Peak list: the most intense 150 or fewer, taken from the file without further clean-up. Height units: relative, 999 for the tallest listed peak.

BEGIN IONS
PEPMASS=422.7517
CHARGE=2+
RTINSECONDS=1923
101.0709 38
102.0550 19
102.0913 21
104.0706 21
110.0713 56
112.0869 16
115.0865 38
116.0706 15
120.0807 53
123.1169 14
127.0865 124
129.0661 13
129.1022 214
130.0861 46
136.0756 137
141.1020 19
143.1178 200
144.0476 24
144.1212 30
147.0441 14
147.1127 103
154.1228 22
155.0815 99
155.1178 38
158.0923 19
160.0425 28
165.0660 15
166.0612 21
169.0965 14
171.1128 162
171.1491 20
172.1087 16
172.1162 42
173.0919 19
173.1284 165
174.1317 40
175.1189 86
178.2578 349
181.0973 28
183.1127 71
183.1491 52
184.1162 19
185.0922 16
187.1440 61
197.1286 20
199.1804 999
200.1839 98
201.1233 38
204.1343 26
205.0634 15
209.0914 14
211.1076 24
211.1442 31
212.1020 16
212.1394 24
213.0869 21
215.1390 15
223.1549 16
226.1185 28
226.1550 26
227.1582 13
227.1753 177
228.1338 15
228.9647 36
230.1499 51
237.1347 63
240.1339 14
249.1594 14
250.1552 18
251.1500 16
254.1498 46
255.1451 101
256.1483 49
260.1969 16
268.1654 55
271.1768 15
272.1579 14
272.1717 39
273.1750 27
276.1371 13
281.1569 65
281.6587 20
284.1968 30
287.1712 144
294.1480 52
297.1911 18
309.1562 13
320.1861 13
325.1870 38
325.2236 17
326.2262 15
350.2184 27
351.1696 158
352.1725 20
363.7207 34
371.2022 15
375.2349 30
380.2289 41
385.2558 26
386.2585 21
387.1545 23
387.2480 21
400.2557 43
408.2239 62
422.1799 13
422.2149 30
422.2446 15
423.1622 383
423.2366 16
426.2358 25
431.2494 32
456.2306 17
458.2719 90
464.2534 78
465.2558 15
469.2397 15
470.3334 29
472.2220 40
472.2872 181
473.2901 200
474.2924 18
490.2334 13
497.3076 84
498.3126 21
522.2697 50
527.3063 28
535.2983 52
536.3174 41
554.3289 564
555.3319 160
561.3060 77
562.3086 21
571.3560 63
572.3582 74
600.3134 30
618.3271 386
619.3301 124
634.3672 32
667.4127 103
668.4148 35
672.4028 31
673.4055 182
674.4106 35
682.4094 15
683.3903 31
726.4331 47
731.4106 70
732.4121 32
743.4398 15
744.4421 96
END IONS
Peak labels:
y1+ +K	147.1127
y2+ +M[+15.9949]	294.1480
y3+ +G	351.1696
y4+ +L	464.2534
y5+ +P	561.3060
y5++	281.1569
y6+ +G	618.3271
y7+ +L	731.4106
b2+ +LL	227.1753
b3+ +G	284.1968
y1-H2O+	129.1022
y1-NH3+	130.0861
y2-CH4SO+	230.1499
y2-H2O+	276.1371
y3-CH4SO+	287.1712
y4-CH4SO+	400.2557
y5-CH4SO+	497.3076
y5-CH4SO++	249.1594
y6-CH4SO+	554.3289
y7-CH4SO+	667.4127
a2+	199.1804
internal LGP	268.1654
internal GPLG	325.1870
a2+ isotope	200.1839
y5++ isotope	281.6587
y3+ isotope	352.1725
y4+ isotope	465.2558
y5-CH4SO+ isotope	498.3126
y6-CH4SO+ isotope	555.3319
y5+ isotope	562.3086
y6+ isotope	619.3301
y7-CH4SO+ isotope	668.4148
y7+ isotope	732.4121
Top hit: LLGPLGM[+15.9949]K - almost certain
Error: +0.0 ppm | Backbone bonds with an ion: 7 of 7 | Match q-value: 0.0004 | Protein: Glycogen debranching enzyme (AGL, P35573) | Position in protein: 1408-1415 | Species: Homo sapiens
Further peaks fit a co-eluting peptide: VATVSLPR (2+), giving b2+ 171.1128, y1+ 175.1189, b3+ 272.1579, y2+ 272.1717, y3+ 385.2558, y4+ 472.2872, y5+ 571.3560, y6+ 672.4028, y7+ 743.4398

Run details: Taxon: Homo sapiens. The sample: strain: HEK293T expressing RUNX1-Clu-Myc; genotype: overexpression of RUNX1-Clu-Myc; treatment: MG132 then Lanatoside C; dose: MG132 5 µM; time: MG132 1 h, then Lanatoside C 6 h. The sample was digested using trypsin. Peptides were fragmented with HCD and the spectra were recorded on Orbitrap Fusion Lumos.